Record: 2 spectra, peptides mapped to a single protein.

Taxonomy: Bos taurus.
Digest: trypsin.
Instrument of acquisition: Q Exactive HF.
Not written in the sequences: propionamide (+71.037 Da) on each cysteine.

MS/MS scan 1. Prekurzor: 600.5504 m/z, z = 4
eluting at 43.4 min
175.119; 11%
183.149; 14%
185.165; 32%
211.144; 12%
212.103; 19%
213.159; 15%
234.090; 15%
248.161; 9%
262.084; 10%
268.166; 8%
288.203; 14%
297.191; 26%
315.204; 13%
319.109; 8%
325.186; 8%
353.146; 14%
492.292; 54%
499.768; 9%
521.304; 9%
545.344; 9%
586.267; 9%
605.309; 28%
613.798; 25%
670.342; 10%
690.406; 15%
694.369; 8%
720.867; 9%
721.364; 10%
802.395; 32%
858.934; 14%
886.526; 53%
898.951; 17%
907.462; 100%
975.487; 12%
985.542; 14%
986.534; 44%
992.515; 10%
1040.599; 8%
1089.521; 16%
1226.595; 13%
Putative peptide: CSGPGLPLYTLHNSNNDKELR 0.99
Peak annotations: 175.119: y1, 288.203: y2, 545.344: y4, 975.487: y8, 1089.521: y9, 1226.595: y10, 613.798: y10(2+), 670.342: y11(2+), 720.867: y12(2+), 802.395: y13(2+), 858.934: y14(2+), 907.462: y15(2+), 605.309: y15(3+), 992.515: y17(2+), 694.369: y18(3+), 262.084: b2, 319.109: b3, 586.267: b6, 898.951: y15-NH3(2+), 234.090: a2, 183.149: LP-CO internal, 211.144: LP internal, 212.103: GPG internal, 268.166: PGL internal, 325.186: GPGL internal, 721.364: y12(2+) M+1

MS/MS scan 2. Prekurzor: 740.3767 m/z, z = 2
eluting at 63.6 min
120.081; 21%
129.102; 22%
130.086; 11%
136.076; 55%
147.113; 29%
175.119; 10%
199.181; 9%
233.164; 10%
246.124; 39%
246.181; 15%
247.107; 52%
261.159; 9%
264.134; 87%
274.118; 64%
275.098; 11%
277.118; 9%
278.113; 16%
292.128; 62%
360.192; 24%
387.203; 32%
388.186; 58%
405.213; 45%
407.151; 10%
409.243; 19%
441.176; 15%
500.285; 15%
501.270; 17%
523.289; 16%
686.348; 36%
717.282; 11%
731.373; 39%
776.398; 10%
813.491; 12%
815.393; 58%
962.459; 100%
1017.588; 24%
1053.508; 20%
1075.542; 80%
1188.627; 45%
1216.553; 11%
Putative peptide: QYILFEYNYVK 0.99
Peak annotations: 147.113: y1, 246.181: y2, 409.243: y3, 523.289: y4, 686.348: y5, 815.393: y6, 962.459: y7, 1075.542: y8, 1188.627: y9, 292.128: b2, 405.213: b3, 129.102: y1-H2O, 130.086: y1-NH3, 274.118: b2-H2O, 387.203: b3-H2O, 388.186: b3-NH3, 500.285: b4-H2O, 501.270: b4-NH3, 776.398: b6-H2O, 1053.508: b8-H2O, 264.134: a2, 731.373: precursor-H2O(2+), 233.164: LF-CO internal, 261.159: LF internal, 277.118: FE internal, 278.113: YN internal, 441.176: YNY internal, 120.081: Imm-F, 136.076: Imm-Y

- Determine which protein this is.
  Dipeptidyl peptidase 4 (DPP4, P81425).

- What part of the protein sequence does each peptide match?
  QYILFEYNYVK (111-121), CSGPGLPLYTLHNSNNDKELR (471-491).

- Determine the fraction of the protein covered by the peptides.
  They cover 32 of 765 residues (4%).